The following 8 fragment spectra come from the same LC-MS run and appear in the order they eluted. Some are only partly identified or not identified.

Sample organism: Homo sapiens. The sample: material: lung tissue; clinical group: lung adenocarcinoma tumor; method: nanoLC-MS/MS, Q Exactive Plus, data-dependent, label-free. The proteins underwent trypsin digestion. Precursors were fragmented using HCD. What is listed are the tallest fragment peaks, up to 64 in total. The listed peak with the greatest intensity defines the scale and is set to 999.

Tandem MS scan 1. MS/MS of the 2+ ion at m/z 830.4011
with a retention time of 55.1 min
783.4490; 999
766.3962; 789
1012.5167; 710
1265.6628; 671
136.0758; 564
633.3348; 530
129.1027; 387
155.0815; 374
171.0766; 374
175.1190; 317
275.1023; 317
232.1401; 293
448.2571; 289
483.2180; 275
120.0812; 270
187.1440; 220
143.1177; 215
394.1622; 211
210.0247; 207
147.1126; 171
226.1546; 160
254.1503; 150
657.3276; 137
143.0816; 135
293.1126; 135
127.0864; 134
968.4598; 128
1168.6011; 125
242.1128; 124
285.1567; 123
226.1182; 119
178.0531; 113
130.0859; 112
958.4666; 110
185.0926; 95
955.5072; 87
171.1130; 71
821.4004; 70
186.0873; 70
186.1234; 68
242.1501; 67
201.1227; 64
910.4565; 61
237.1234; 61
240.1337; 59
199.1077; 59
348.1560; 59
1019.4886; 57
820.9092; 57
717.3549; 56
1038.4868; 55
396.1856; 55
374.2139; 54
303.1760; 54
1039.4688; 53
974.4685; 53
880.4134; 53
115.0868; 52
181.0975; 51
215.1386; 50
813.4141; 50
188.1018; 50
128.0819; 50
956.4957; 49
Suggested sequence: [+43.0058]-SYTPGVGGDPAQLAQR
Posterior probability: 0.90
Intensity explained: 39% | Cleavages seen: 8 of 15 | Source protein: Syntaxin-7 (STX7, O15400) | Order not fixed by the main ion series: S1-T3, G5-V6, G8-D9, P10-L13
Peak annotations:
783.4490; 999 y(7)
766.3962; 789 unknown
1012.5167; 710 y(10)
1265.6628; 671 y(13)
136.0758; 564 imm. Y
633.3348; 530 y(13)++
129.1027; 387 unknown
155.0815; 374 unknown
171.0766; 374 unknown
175.1190; 317 y(1)
275.1023; 317 unknown
232.1401; 293 unknown
448.2571; 289 unknown
483.2180; 275 internal PGVGGD
120.0812; 270 unknown
187.1440; 220 unknown
143.1177; 215 unknown
394.1622; 211 unknown
210.0247; 207 unknown
147.1126; 171 unknown
226.1546; 160 unknown
254.1503; 150 internal PGV
657.3276; 137 unknown
143.0816; 135 unknown
293.1126; 135 unknown
127.0864; 134 unknown
968.4598; 128 unknown
1168.6011; 125 y(12)
242.1128; 124 unknown
285.1567; 123 unknown
226.1182; 119 unknown
178.0531; 113 unknown
130.0859; 112 unknown
958.4666; 110 unknown
185.0926; 95 unknown
955.5072; 87 y(9)
171.1130; 71 unknown
821.4004; 70 precursor-H2O++
186.0873; 70 unknown
186.1234; 68 unknown
242.1501; 67 unknown
201.1227; 64 unknown
910.4565; 61 unknown
237.1234; 61 unknown
240.1337; 59 unknown
199.1077; 59 unknown
348.1560; 59 unknown
1019.4886; 57 unknown
820.9092; 57 unknown
717.3549; 56 unknown
1038.4868; 55 unknown
396.1856; 55 unknown
374.2139; 54 y(3)
303.1760; 54 y(2)
1039.4688; 53 unknown
974.4685; 53 unknown
880.4134; 53 unknown
115.0868; 52 unknown
181.0975; 51 unknown
215.1386; 50 unknown
813.4141; 50 unknown
188.1018; 50 unknown
128.0819; 50 unknown
956.4957; 49 unknown

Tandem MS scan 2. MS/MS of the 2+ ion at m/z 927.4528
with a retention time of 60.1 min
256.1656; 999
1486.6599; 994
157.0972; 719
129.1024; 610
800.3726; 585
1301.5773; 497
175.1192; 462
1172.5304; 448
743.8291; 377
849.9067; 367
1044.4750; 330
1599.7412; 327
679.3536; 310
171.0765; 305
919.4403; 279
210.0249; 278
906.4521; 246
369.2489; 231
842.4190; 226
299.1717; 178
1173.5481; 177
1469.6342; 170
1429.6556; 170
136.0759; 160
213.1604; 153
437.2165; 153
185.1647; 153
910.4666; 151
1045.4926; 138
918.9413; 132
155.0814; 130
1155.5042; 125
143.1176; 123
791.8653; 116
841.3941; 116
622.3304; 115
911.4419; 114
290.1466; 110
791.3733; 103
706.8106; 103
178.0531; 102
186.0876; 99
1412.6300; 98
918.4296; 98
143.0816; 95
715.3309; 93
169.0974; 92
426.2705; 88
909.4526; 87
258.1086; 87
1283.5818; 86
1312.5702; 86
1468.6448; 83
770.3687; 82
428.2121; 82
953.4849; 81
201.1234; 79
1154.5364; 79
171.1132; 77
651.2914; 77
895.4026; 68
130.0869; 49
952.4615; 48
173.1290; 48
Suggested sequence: [+42.0106]-IVLGQEQDSYGGKFDR
Posterior probability: 0.99
Intensity explained: 59% | Cleavages seen: 12 of 15 | Source protein: Serum amyloid P-component (APCS, P02743) | Order not fixed by the main ion series: G4-Q5, D8-S9, G12-K13
Peak annotations:
256.1656; 999 unknown
1486.6599; 994 y(13)
157.0972; 719 unknown
129.1024; 610 unknown
800.3726; 585 y(14)++
1301.5773; 497 y(11)
175.1192; 462 y(1)
1172.5304; 448 y(10)
743.8291; 377 y(13)++
849.9067; 367 y(15)++
1044.4750; 330 y(9)
1599.7412; 327 y(14)
679.3536; 310 y(6)
171.0765; 305 unknown
919.4403; 279 precursor-NH3++ 13C
210.0249; 278 unknown
906.4521; 246 unknown
369.2489; 231 unknown
842.4190; 226 y(7)
299.1717; 178 internal LGQ
1173.5481; 177 unknown
1469.6342; 170 y(13)-NH3
1429.6556; 170 unknown
136.0759; 160 imm. Y
213.1604; 153 internal VL
437.2165; 153 y(3)
185.1647; 153 internal VL-CO
910.4666; 151 unknown
1045.4926; 138 unknown
918.9413; 132 precursor-NH3++
155.0814; 130 unknown
1155.5042; 125 y(10)-NH3
143.1176; 123 internal LG-CO
791.8653; 116 y(14)-NH3++
841.3941; 116 y(15)-NH3++
622.3304; 115 y(5)
911.4419; 114 y(8)-H2O
290.1466; 110 y(2)
791.3733; 103 y(14)-H2O++
706.8106; 103 y(12)-NH3++
178.0531; 102 unknown
186.0876; 99 internal GQ
1412.6300; 98 unknown
918.4296; 98 unknown
143.0816; 95 unknown
715.3309; 93 unknown
169.0974; 92 unknown
426.2705; 88 unknown
909.4526; 87 unknown
258.1086; 87 internal QE
1283.5818; 86 unknown
1312.5702; 86 unknown
1468.6448; 83 y(13)-H2O
770.3687; 82 unknown
428.2121; 82 internal LGQE
953.4849; 81 unknown
201.1234; 79 unknown
1154.5364; 79 y(10)-H2O
171.1132; 77 internal LG
651.2914; 77 y(11)++
895.4026; 68 unknown
130.0869; 49 unknown
952.4615; 48 unknown
173.1290; 48 unknown

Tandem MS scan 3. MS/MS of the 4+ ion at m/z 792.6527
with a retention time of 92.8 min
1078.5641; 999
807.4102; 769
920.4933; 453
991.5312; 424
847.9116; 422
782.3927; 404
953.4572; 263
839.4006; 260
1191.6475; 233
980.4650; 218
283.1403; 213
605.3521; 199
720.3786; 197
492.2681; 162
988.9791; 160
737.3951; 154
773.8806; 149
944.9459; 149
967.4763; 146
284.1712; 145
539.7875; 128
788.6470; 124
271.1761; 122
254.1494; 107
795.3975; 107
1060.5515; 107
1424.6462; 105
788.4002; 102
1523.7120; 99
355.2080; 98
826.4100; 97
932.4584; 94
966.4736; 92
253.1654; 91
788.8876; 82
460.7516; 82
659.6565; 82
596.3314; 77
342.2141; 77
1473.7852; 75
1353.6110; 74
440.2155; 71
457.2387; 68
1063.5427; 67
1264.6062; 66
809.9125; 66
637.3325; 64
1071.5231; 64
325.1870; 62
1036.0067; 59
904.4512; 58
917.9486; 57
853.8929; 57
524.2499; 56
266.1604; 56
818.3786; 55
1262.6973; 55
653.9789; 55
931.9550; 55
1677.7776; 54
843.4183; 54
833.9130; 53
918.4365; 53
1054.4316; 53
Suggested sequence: [+43.0058]-KVADALTNAVAHVDDMPNALSALSDLHAHK
Posterior probability: 0.99
Intensity explained: 85% | Cleavages seen: 20 of 29 | Source protein: Hemoglobin subunit alpha (HBA1, P69905) | Order not fixed by the main ion series: K1-V2, A5-V10, P17-N18, H29-K30
Peak annotations:
1078.5641; 999 y(10)
807.4102; 769 y(7)
920.4933; 453 y(8)
991.5312; 424 y(9)
847.9116; 422 b(16)++
782.3927; 404 b(15)++
953.4572; 263 b(18)++
839.4006; 260 b(16)-NH3++
1191.6475; 233 y(11)
980.4650; 218 b(19)-NH3++
283.1403; 213 internal PNA
605.3521; 199 y(5)
720.3786; 197 y(6)
492.2681; 162 y(4)
988.9791; 160 b(19)++
737.3951; 154 y(14)++
773.8806; 149 b(15)-NH3++
944.9459; 149 b(18)-NH3++
967.4763; 146 y(18)++
284.1712; 145 y(2)
539.7875; 128 y(10)++
788.6470; 124 precursor-NH3++++ 13C
271.1761; 122 b(2)
254.1494; 107 b(2)-NH3
795.3975; 107 unknown
1060.5515; 107 y(10)-H2O
1424.6462; 105 unknown
788.4002; 102 precursor-NH3++++
1523.7120; 99 unknown
355.2080; 98 y(3)
826.4100; 97 unknown
932.4584; 94 unknown
966.4736; 92 y(28)+++
253.1654; 91 b(2)-H2O
788.8876; 82 unknown
460.7516; 82 y(8)++
659.6565; 82 b(19)+++
596.3314; 77 y(11)++
342.2141; 77 b(3)
1473.7852; 75 y(14)
1353.6110; 74 unknown
440.2155; 71 b(4)-NH3
457.2387; 68 b(4)
1063.5427; 67 unknown
1264.6062; 66 unknown
809.9125; 66 unknown
637.3325; 64 unknown
1071.5231; 64 y(20)++
325.1870; 62 b(3)-NH3
1036.0067; 59 y(19)++
904.4512; 58 y(26)+++
917.9486; 57 y(17)++
853.8929; 57 unknown
524.2499; 56 unknown
266.1604; 56 y(2)-H2O
818.3786; 55 unknown
1262.6973; 55 y(12)
653.9789; 55 unknown
931.9550; 55 unknown
1677.7776; 54 b(16)-NH3
843.4183; 54 unknown
833.9130; 53 unknown
918.4365; 53 unknown
1054.4316; 53 unknown

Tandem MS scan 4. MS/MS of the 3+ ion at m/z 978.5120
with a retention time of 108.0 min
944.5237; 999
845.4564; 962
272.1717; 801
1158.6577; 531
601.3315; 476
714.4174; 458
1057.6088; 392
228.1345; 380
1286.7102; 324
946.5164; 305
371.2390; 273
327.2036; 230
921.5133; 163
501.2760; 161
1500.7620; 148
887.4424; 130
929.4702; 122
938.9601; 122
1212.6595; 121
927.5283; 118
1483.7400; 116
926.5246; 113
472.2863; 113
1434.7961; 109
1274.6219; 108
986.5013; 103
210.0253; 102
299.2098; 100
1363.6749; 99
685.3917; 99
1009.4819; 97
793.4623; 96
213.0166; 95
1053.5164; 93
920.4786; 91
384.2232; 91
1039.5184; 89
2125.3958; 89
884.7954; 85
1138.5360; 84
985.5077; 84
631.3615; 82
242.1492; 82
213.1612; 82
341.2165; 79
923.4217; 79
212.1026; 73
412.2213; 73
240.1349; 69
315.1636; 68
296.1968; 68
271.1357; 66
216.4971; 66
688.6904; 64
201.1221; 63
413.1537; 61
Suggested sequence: AGVVSTGLIQN[+0.9840]GDWTFQTLVMLETVPR
Posterior probability: 0.50
Close rivals: AGVVSTGLIQNGDWTFQTLVMLETVPR as its M+1 isotope (0.40); AGVVSTGLIQ[+0.9840]NGDWTFQTLVMLETVPR (0.05)
Peak annotations, taking the likeliest candidate:
944.5237; 999 y(8)
845.4564; 962 y(7)
272.1717; 801 y(2)
1158.6577; 531 y(10)
601.3315; 476 y(5)
714.4174; 458 y(6)
1057.6088; 392 y(9)
228.1345; 380 b(3)
1286.7102; 324 y(11)
946.5164; 305 unknown
371.2390; 273 y(3)
327.2036; 230 b(4)
921.5133; 163 unknown
501.2760; 161 unknown
1500.7620; 148 unknown
887.4424; 130 unknown
929.4702; 122 unknown
938.9601; 122 unknown
1212.6595; 121 unknown
927.5283; 118 b(10) 13C
1483.7400; 116 unknown
926.5246; 113 b(10)
472.2863; 113 y(4)
1434.7961; 109 unknown
1274.6219; 108 unknown
986.5013; 103 unknown
210.0253; 102 unknown
299.2098; 100 a(4)
1363.6749; 99 unknown
685.3917; 99 b(8)
1009.4819; 97 unknown
793.4623; 96 unknown
213.0166; 95 unknown
1053.5164; 93 unknown
920.4786; 91 unknown
384.2232; 91 unknown
1039.5184; 89 unknown
2125.3958; 89 unknown
884.7954; 85 unknown
1138.5360; 84 unknown
985.5077; 84 unknown
631.3615; 82 unknown
242.1492; 82 internal IQ
213.1612; 82 internal LV
341.2165; 79 unknown
923.4217; 79 unknown
212.1026; 73 unknown
412.2213; 73 unknown
240.1349; 69 unknown
315.1636; 68 unknown
296.1968; 68 unknown
271.1357; 66 unknown
216.4971; 66 unknown
688.6904; 64 unknown
201.1221; 63 internal TV
413.1537; 61 unknown

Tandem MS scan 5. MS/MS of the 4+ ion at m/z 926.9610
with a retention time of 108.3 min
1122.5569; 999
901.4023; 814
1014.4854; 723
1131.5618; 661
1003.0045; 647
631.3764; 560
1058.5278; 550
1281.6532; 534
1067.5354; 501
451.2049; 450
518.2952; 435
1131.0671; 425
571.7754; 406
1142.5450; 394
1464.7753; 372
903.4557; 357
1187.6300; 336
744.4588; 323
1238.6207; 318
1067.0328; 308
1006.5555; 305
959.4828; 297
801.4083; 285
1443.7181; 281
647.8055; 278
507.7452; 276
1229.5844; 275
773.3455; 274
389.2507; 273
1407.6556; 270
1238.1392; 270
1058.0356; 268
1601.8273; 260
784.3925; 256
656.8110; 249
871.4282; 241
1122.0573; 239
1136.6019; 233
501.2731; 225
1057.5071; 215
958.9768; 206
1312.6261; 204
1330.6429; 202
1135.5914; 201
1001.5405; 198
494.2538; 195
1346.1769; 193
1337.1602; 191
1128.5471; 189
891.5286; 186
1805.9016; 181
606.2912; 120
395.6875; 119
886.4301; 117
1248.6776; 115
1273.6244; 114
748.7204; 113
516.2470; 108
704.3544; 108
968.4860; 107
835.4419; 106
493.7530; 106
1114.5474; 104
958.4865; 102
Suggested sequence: TEEREQQLQSTLQQAQGFHSEIEDFLLELTR as its M+1 isotope
Posterior probability: 0.80
Close rivals: TEEREQQLQSTLQ[+0.9840]QAQGFHSEIEDFLLELTR (0.05); none of these (0.15)
The extra dalton could be deamidation or an isotope peak.
Source protein: Microtubule-actin cross-linking factor 1, isoforms 6/7 (MACF1, O94854)
Peak annotations, taking the likeliest candidate:
1122.5569; 999 y(19)-NH3++
901.4023; 814 b(7)
1014.4854; 723 b(8)
1131.5618; 661 y(19)++ 13C
1003.0045; 647 y(17)++
631.3764; 560 y(5)
1058.5278; 550 y(18)-NH3++
1281.6532; 534 y(22)++
1067.5354; 501 y(18)++ 13C
451.2049; 450 b(7)++
518.2952; 435 y(4)
1131.0671; 425 y(19)++
571.7754; 406 b(9)++
1142.5450; 394 b(9)
1464.7753; 372 y(12)
903.4557; 357 y(15)++
1187.6300; 336 unknown
744.4588; 323 y(6)
1238.6207; 318 unknown
1067.0328; 308 y(18)++
1006.5555; 305 y(8)
959.4828; 297 y(16)-NH3++ 13C
801.4083; 285 y(13)++
1443.7181; 281 b(12)
647.8055; 278 unknown
507.7452; 276 b(8)++
1229.5844; 275 b(10)
773.3455; 274 b(6)
389.2507; 273 y(3)
1407.6556; 270 unknown
1238.1392; 270 y(21)++
1058.0356; 268 y(18)-H2O++
1601.8273; 260 y(13)
784.3925; 256 unknown
656.8110; 249 b(11)-H2O++
871.4282; 241 unknown
1122.0573; 239 y(19)-H2O++
1136.6019; 233 y(9) 13C
501.2731; 225 y(4)-NH3
1057.5071; 215 unknown
958.9768; 206 y(16)-NH3++
1312.6261; 204 b(11)-H2O
1330.6429; 202 b(11)
1135.5914; 201 y(9)
1001.5405; 198 unknown
494.2538; 195 unknown
1346.1769; 193 unknown
1337.1602; 191 y(23)-NH3++
1128.5471; 189 unknown
891.5286; 186 y(7)
1805.9016; 181 y(15)
606.2912; 120 b(10)-H2O++
395.6875; 119 unknown
886.4301; 117 unknown
1248.6776; 115 y(10)
1273.6244; 114 unknown
748.7204; 113 unknown
516.2470; 108 b(4)
704.3544; 108 unknown
968.4860; 107 unknown
835.4419; 106 unknown
493.7530; 106 unknown
1114.5474; 104 a(9)
958.4865; 102 y(16)-H2O++

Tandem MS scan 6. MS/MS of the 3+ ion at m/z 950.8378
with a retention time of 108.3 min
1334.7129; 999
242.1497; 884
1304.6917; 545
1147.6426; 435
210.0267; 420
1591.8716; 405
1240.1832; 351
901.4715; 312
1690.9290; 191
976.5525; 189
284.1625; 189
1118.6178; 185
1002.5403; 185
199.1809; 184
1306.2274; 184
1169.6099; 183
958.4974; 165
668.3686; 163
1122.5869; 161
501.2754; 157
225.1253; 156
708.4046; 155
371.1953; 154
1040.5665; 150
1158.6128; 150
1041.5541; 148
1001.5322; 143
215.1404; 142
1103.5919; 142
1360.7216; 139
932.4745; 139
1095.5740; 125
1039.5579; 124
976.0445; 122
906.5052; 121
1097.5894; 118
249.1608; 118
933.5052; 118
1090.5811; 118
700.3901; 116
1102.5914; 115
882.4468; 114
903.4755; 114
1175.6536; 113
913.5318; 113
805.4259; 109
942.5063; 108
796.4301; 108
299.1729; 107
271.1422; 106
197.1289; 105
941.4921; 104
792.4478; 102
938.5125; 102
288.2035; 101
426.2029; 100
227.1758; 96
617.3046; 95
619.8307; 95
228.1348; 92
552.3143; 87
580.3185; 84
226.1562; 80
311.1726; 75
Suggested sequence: LQEGQTLEFLVASVPKAMDYDLLLR as its M+1 isotope
Posterior probability: 0.90
Intensity explained: 51% | Cleavages seen: 11 of 24 | Source protein: Laminin subunit beta-2 (LAMB2, P55268) | Order not fixed by the main ion series: L1-Q2, G4-Q5, T6-L7, F9-L10, A12-V14, P15-A17, M18-D19, Y20-L23, L24-R25
Peak annotations:
1334.7129; 999 y(11)
242.1497; 884 b(2)
1304.6917; 545 y(23)++
1147.6426; 435 y(20)++
210.0267; 420 unknown
1591.8716; 405 y(14)
1240.1832; 351 y(22)++
901.4715; 312 unknown
1690.9290; 191 y(15)
976.5525; 189 y(17)++ 13C
284.1625; 189 internal SVP
1118.6178; 185 unknown
1002.5403; 185 unknown
199.1809; 184 internal LL-CO
1306.2274; 184 unknown
1169.6099; 183 unknown
958.4974; 165 unknown
668.3686; 163 unknown
1122.5869; 161 unknown
501.2754; 157 unknown
225.1253; 156 b(2)-NH3
708.4046; 155 y(12)-H2O++
371.1953; 154 b(3)
1040.5665; 150 y(18)++
1158.6128; 150 unknown
1041.5541; 148 unknown
1001.5322; 143 unknown
215.1404; 142 internal TL
1103.5919; 142 unknown
1360.7216; 139 unknown
932.4745; 139 unknown
1095.5740; 125 unknown
1039.5579; 124 unknown
976.0445; 122 y(17)++
906.5052; 121 b(17)++
1097.5894; 118 unknown
249.1608; 118 unknown
933.5052; 118 unknown
1090.5811; 118 unknown
700.3901; 116 unknown
1102.5914; 115 unknown
882.4468; 114 unknown
903.4755; 114 unknown
1175.6536; 113 unknown
913.5318; 113 unknown
805.4259; 109 unknown
942.5063; 108 unknown
796.4301; 108 y(14)++
299.1729; 107 unknown
271.1422; 106 unknown
197.1289; 105 internal VP
941.4921; 104 unknown
792.4478; 102 y(6)
938.5125; 102 unknown
288.2035; 101 y(2)
426.2029; 100 unknown
227.1758; 96 internal LL
617.3046; 95 unknown
619.8307; 95 unknown
228.1348; 92 unknown
552.3143; 87 unknown
580.3185; 84 unknown
226.1562; 80 internal PK
311.1726; 75 unknown

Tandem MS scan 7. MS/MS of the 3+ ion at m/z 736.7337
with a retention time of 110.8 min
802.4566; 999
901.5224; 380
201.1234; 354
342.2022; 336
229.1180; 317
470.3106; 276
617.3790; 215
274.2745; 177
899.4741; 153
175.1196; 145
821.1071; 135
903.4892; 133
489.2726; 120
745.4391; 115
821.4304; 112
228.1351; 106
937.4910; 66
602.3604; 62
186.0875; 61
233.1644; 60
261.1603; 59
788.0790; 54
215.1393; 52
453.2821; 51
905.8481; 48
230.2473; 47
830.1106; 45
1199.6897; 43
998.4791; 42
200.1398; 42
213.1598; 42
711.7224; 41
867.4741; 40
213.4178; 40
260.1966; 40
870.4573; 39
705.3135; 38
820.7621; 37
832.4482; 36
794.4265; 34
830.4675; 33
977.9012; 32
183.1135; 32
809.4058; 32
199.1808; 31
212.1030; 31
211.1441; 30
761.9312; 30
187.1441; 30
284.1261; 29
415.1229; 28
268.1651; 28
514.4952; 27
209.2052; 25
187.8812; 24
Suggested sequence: DILFLFDGSANLVGQFPVVR as its M+1 isotope
Posterior probability: 0.90
Intensity explained: 68% | Cleavages seen: 11 of 19 | Source protein: Collagen alpha-3(VI) chain (COL6A3, P12111) | Order not fixed by the main ion series: D1-I2, F6-S9, A10-L12, P17-V19
Peak annotations:
802.4566; 999 y(7)
901.5224; 380 y(8)
201.1234; 354 a(2)
342.2022; 336 b(3)
229.1180; 317 b(2)
470.3106; 276 y(4)
617.3790; 215 y(5)
274.2745; 177 unknown
899.4741; 153 unknown
175.1196; 145 y(1)
821.1071; 135 unknown
903.4892; 133 unknown
489.2726; 120 b(4)
745.4391; 115 y(6)
821.4304; 112 unknown
228.1351; 106 internal NL
937.4910; 66 unknown
602.3604; 62 b(5)
186.0875; 61 internal AN
233.1644; 60 internal LF-CO
261.1603; 59 internal LF
788.0790; 54 unknown
215.1393; 52 unknown
453.2821; 51 y(4)-NH3
905.8481; 48 unknown
230.2473; 47 unknown
830.1106; 45 unknown
1199.6897; 43 y(11)
998.4791; 42 unknown
200.1398; 42 internal NL-CO
213.1598; 42 internal LV
711.7224; 41 unknown
867.4741; 40 unknown
213.4178; 40 unknown
260.1966; 40 unknown
870.4573; 39 unknown
705.3135; 38 unknown
820.7621; 37 unknown
832.4482; 36 unknown
794.4265; 34 y(15)-H2O++
830.4675; 33 unknown
977.9012; 32 unknown
183.1135; 32 unknown
809.4058; 32 unknown
199.1808; 31 unknown
212.1030; 31 unknown
211.1441; 30 unknown
761.9312; 30 unknown
187.1441; 30 unknown
284.1261; 29 unknown
415.1229; 28 unknown
268.1651; 28 unknown
514.4952; 27 unknown
209.2052; 25 unknown
187.8812; 24 unknown

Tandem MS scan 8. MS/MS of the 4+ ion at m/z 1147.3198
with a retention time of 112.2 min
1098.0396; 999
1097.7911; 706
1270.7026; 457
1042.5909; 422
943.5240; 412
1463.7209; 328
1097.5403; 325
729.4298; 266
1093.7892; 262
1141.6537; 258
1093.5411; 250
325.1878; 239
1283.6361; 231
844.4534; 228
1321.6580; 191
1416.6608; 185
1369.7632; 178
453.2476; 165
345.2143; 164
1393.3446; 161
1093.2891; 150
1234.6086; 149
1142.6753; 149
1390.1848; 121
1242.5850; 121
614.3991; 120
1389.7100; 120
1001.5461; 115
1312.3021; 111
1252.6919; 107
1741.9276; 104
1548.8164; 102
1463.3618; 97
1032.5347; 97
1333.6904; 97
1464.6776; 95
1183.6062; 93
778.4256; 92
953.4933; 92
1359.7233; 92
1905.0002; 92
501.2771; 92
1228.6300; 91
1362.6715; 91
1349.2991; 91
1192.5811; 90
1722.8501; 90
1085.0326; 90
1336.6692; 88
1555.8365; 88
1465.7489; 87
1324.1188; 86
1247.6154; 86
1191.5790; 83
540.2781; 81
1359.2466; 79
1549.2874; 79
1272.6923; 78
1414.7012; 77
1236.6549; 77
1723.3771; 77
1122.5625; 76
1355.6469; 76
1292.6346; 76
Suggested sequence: VVPLNQSFQENYAGIFHFQ[+0.9840]FWQYGEWVEVVVDDRLPTK
Posterior probability: 0.80
Close rivals: VVPLNQSFQENYAGIFHFQFWQ[+0.9840]YGEWVEVVVDDRLPTK (0.15)
These differ only in where the modification sits.
Source protein: Calpain-2 catalytic subunit (CAPN2, P17655)
Peak annotations, taking the likeliest candidate:
1098.0396; 999 y(36)++++ 13C
1097.7911; 706 y(36)++++
1270.7026; 457 y(11)
1042.5909; 422 y(9)
943.5240; 412 y(8)
1463.7209; 328 y(23)++
1097.5403; 325 unknown
729.4298; 266 y(6)
1093.7892; 262 unknown
1141.6537; 258 y(10)
1093.5411; 250 unknown
325.1878; 239 internal PLN
1283.6361; 231 y(31)+++
844.4534; 228 y(7)
1321.6580; 191 y(21)++
1416.6608; 185 unknown
1369.7632; 178 y(12)
453.2476; 165 internal PLNQ
345.2143; 164 y(3)
1393.3446; 161 y(34)+++
1093.2891; 150 unknown
1234.6086; 149 y(30)+++
1142.6753; 149 unknown
1390.1848; 121 y(22)++
1242.5850; 121 unknown
614.3991; 120 y(5)
1389.7100; 120 unknown
1001.5461; 115 unknown
1312.3021; 111 unknown
1252.6919; 107 y(11)-H2O
1741.9276; 104 y(15)
1548.8164; 102 unknown
1463.3618; 97 y(36)+++
1032.5347; 97 unknown
1333.6904; 97 unknown
1464.6776; 95 unknown
1183.6062; 93 y(19)++
778.4256; 92 y(13)++
953.4933; 92 unknown
1359.7233; 92 unknown
1905.0002; 92 y(16)
501.2771; 92 unknown
1228.6300; 91 unknown
1362.6715; 91 unknown
1349.2991; 91 unknown
1192.5811; 90 unknown
1722.8501; 90 y(28)++
1085.0326; 90 unknown
1336.6692; 88 unknown
1555.8365; 88 y(13)
1465.7489; 87 unknown
1324.1188; 86 unknown
1247.6154; 86 unknown
1191.5790; 83 unknown
540.2781; 81 internal PLNQS
1359.2466; 79 unknown
1549.2874; 79 unknown
1272.6923; 78 unknown
1414.7012; 77 b(35)+++
1236.6549; 77 unknown
1723.3771; 77 unknown
1122.5625; 76 unknown
1355.6469; 76 unknown
1292.6346; 76 unknown